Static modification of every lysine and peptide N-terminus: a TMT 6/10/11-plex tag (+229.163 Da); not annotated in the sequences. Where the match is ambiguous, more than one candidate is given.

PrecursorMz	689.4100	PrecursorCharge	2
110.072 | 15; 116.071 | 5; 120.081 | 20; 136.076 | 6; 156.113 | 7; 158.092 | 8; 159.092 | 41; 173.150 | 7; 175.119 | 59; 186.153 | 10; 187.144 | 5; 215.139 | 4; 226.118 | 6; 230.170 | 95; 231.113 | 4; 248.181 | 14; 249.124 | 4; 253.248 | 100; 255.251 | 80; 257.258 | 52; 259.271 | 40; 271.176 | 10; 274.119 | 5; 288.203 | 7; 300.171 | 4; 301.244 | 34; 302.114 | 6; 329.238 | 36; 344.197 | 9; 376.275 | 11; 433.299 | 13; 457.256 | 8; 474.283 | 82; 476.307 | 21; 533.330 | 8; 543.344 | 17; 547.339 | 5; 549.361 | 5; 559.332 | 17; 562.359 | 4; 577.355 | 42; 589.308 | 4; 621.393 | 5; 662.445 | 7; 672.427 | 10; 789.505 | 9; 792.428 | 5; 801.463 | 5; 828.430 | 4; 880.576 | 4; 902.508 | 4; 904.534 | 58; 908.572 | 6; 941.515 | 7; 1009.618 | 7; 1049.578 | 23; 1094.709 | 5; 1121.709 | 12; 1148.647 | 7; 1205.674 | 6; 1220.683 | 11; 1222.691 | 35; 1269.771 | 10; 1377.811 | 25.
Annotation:
  230.170 intact tag
  474.283 y3
  175.119 y1
  904.534 b6
  577.355 b3
  159.092 imm W
  329.238 b1
  301.244 a1
  1377.811 precursor
  1049.578 y8
  476.307 b2
  120.081 imm F
  271.176 y2-NH3
  672.427 b4-H2O
  789.505 b5
  457.256 y3-NH3
  158.092 y1-NH3
  288.203 y2
  302.114 internal DW
  801.463 y6
  187.144 internal TI-CO
  549.361 a3
  274.119 internal DW-CO
  589.308 y4
  902.508 y7
  231.113 internal FT-H2O
  300.171 internal WL
  215.139 internal TI
  249.124 internal FT
Assignment: VFTIVDWLR
Estimated confidence: 0.99
Lower-ranked matches: none found
Modified residues: only the fixed ones | Elemental formula: C64[13C]4H105N14[15N]O15 | Error: +2.6 ppm | Share of listed intensity explained: 53% | Backbone bonds with an ion: 7 of 8 | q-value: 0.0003 | From protein: DUF7733 domain-containing protein (KIW84_065345, A0A9D5AA18) | Position in protein: 185-193 | Measured neutral mass: 1376.805 Da

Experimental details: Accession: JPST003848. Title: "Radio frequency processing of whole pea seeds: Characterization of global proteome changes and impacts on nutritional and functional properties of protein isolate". Organism: Lathyrus oleraceus subsp. oleraceus. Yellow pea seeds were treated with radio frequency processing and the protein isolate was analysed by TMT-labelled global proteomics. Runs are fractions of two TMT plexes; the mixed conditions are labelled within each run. The sample: material: seed protein isolate. Digestion protease: trypsin. The mass spectrometer used for acquisition was Q Exactive.